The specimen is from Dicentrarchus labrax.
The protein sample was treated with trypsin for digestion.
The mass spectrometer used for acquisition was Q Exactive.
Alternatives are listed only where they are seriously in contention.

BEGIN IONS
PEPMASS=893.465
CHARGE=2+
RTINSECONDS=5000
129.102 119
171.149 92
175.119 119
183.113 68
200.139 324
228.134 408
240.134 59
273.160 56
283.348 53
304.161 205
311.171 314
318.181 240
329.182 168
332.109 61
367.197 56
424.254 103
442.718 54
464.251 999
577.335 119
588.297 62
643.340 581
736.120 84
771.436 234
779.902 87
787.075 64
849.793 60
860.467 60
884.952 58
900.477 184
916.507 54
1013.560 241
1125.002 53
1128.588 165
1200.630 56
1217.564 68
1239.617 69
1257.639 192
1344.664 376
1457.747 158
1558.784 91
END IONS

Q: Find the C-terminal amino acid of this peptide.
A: Arginine, symbol R.

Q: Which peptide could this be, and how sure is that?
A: NLTLSEDLEKPLEER (99%)

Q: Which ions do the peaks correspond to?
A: 175.12 [y1], 200.14 [a2], 228.13 [b2], 304.16 [y2], 311.17 [b3-H2O], 329.18 [b3], 332.11 [int. SED], 424.25 [b4-H2O], 643.34 [y5], 771.44 [y6], 779.90 [y13++], 884.95 [prec-NH3++], 900.48 [y7], 1013.56 [y8], 1128.59 [y9], 1239.62 [y10-H2O], 1257.64 [y10], 1344.66 [y11], 1457.75 [y12], 1558.78 [y13]

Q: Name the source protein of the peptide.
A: Eukaryotic translation initiation factor 5 (eif5, A0A8C4DTQ0), residues 221 to 235.